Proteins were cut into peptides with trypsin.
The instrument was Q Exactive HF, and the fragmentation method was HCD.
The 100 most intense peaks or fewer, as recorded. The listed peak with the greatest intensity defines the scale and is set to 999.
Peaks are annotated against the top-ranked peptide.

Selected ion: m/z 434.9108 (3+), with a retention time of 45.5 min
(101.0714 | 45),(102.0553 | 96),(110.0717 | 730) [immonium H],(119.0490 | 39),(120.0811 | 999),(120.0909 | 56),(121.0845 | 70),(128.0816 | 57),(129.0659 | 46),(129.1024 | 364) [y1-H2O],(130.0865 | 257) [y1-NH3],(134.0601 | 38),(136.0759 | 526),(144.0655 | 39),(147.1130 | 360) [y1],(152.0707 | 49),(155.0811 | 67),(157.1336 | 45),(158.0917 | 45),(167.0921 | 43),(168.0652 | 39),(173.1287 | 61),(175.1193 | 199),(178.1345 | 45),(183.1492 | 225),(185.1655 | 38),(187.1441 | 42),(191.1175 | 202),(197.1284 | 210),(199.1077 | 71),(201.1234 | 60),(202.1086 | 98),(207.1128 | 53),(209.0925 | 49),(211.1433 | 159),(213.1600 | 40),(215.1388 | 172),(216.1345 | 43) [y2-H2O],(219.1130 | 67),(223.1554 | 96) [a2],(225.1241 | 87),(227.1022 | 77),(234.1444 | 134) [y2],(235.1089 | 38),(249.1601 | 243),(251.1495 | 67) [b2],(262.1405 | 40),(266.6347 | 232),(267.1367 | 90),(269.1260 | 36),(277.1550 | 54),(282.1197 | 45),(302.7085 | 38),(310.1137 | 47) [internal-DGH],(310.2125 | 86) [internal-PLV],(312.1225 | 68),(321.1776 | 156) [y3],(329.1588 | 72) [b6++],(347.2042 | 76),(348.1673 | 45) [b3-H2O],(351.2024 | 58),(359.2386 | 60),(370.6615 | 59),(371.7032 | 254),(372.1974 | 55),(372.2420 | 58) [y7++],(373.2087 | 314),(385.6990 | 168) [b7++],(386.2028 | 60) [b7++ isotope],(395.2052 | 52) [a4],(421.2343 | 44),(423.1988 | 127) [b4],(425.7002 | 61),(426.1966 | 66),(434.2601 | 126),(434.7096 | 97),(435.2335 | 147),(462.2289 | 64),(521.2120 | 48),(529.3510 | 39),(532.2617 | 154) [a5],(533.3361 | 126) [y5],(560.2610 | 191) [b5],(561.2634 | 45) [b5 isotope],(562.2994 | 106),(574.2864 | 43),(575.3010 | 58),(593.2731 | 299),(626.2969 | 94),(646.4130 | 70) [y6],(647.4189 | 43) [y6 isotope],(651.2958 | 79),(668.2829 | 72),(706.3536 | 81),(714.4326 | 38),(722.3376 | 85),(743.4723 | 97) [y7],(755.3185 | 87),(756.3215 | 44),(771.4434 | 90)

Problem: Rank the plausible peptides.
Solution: HLDGHPLVLSSK (firm)
Likely also present: YLMDATR (2+), giving y1 175.1193 | b2 277.1550 | y3 347.2042 | y4 462.2289 | y5 593.2731 | y6 706.3536